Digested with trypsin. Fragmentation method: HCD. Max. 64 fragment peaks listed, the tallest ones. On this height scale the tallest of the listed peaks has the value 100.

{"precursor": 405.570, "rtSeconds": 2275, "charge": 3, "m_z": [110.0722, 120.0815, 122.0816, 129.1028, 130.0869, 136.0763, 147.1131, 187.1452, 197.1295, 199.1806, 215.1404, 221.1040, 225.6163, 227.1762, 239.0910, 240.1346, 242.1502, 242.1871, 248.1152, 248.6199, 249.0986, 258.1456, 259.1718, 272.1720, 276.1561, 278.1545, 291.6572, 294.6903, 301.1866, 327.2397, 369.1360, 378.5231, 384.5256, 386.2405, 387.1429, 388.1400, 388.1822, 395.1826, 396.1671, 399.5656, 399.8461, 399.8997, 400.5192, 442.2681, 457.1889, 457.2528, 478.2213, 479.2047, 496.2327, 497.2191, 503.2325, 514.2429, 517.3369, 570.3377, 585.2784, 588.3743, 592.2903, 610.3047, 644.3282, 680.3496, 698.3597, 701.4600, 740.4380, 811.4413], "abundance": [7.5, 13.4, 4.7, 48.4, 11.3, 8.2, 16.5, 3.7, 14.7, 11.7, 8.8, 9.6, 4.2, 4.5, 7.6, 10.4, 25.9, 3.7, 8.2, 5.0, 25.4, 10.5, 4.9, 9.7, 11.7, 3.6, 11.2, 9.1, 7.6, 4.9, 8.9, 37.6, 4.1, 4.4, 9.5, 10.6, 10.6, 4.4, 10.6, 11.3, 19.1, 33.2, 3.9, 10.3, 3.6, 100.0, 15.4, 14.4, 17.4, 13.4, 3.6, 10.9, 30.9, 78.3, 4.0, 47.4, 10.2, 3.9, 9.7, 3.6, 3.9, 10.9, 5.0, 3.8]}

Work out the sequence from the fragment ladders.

Since the precursor at m/z 405.570 has charge 3+, its neutral mass is 1213.688 Da.

With water plus a proton (19.018) as the starting point, the y ladder from the C-terminus reads:
y1 147.1131: +128.0953 = K
y2 276.1561: +129.0430 = E
y4 517.3369: +241.1808 = possibly K + L/I (order not shown)
y5 588.3743: +71.0374 = A
y6 701.4600: +113.0857 = L/I
MH+ minus the last y ion: 513.24 = residues not identified by this step

Beginning at a proton (1.007), read the b ions from the N-terminus:
b(n) 514.2429: +513.2356 = residues not identified by this step
b(n) 698.3597: +184.1168 = possibly A + L/I (order not shown)
b(n) 811.4413: +113.0816 = L/I
Last b ion to MH+ minus water: 385.24 = residues not identified by this step

Across the two ladders, b 811.4413 to the complement of y 276.1561: 128.11 = K

These singly charged ions give only part of the sequence: (513.2356 Da)LALKEK. L = Leu or Ile.

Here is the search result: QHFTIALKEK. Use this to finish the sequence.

QHFT accounts for the 513.2356 gap (calc. 513.234).
Whole peptide: calculated 1213.682 Da, measured 1213.688.

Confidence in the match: near certain, 99%
Identified fragments: [(110.0722, "immonium H"), (120.0815, "immonium F"), (129.1028, "y1-H2O"), (130.0869, "y1-NH3"), (147.1131, "y1"), (248.1152, "b2-H2O"), (248.6199, "b4-H2O^2+"), (249.0986, "b2-NH3"), (258.1456, "y2-H2O"), (259.1718, "y4^2+"), (276.1561, "y2"), (294.6903, "y5^2+"), (386.2405, "y3-H2O"), (395.1826, "b3-H2O"), (396.1671, "b3-NH3"), (399.5656, "parent-H2O^3+"), (442.2681, "ALKE internal"), (496.2327, "b4-H2O"), (497.2191, "b4-NH3"), (514.2429, "b4"), (517.3369, "y4"), (588.3743, "y5"), (610.3047, "b5-NH3"), (680.3496, "b6-H2O"), (698.3597, "b6"), (701.4600, "y6"), (811.4413, "b7")]